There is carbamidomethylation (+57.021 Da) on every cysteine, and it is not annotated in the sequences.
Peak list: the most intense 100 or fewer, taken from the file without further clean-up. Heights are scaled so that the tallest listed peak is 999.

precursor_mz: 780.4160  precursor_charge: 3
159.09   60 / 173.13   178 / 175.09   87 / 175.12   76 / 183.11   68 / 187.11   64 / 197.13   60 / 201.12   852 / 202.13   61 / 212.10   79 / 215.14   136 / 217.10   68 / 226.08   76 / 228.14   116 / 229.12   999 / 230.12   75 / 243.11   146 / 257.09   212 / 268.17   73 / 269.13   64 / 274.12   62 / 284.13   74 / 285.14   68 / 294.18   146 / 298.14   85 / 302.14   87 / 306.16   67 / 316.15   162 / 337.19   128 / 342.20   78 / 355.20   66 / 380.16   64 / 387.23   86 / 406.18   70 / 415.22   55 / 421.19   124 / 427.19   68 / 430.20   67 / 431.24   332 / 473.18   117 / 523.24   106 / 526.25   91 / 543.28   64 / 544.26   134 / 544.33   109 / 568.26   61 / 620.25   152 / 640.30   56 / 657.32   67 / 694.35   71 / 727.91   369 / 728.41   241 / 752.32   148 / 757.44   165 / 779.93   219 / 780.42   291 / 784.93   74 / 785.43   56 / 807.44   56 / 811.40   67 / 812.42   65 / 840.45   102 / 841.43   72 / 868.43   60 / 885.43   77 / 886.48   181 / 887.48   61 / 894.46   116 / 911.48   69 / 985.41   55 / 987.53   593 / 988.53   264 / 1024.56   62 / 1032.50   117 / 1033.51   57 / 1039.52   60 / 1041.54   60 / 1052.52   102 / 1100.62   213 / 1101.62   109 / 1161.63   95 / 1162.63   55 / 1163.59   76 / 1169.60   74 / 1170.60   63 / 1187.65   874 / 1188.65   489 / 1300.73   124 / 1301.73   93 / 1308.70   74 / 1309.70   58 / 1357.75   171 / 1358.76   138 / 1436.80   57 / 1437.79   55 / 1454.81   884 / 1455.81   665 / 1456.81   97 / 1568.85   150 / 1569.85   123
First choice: VELSDVQNPGISITENVLHFK
Est. probability: 99%
Mods: none
Chemical formula: C104H167N27O34
Monoisotopic mass: 2338.2169 Da
Explained intensity: 71%
Cleavages seen: 14 of 20
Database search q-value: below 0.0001
Species: Zalophus californianus
Measured neutral mass: 2338.226 Da
Residues the ladder does not order: V1-E2, S4-Q7, N16-V17, F20-K21
Labelled peaks: int(IT-H2O) (197.13), a2 (201.12), a2 isotope (202.13), int(NP) (212.10), int(IT) (215.14), int(VQ) (228.14), b2 (229.12), b2 isotope (230.12), int(QN) (243.11), int(PGI) (268.17), int(NPG) (269.13), int(SDV-H2O) (284.13), int(HF) (285.14), y2 (294.18), int(LSD-H2O) (298.14), int(SDV) (302.14), int(LSD) (316.15), b3 (342.20), int(PGIS) (355.20), int(LSDV) (415.22), int(SDVQ) (430.20), y3 (431.24), b5-H2O (526.25), y4 (544.33), y13 2+ (727.91), y13 2+ isotope (728.41), y6 (757.44), p 3+ (780.42), y14 2+ (784.93), y15-NH3 2+ (840.45), b8 (885.43), y7 (886.48), y7 isotope (887.48), y8 (987.53), y8 isotope (988.53), y9 (1100.62), y9 isotope (1101.62), y10 (1187.65), y10 isotope (1188.65), y11 (1300.73), y11 isotope (1301.73), y12 (1357.75), y12 isotope (1358.76), y13-H2O (1436.80), y13 (1454.81), y13 isotope (1455.81), y13 2nd isotope (1456.81), y14 (1568.85), y14 isotope (1569.85)

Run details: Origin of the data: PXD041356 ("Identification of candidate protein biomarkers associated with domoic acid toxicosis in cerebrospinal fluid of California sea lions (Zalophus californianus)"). Derived from Zalophus californianus. Conditions of this sample: material: cerebrospinal fluid; setting: stranded animals in rehabilitation, collected post-mortem. The digest was prepared with trypsin. MS instrument: Orbitrap Fusion Lumos.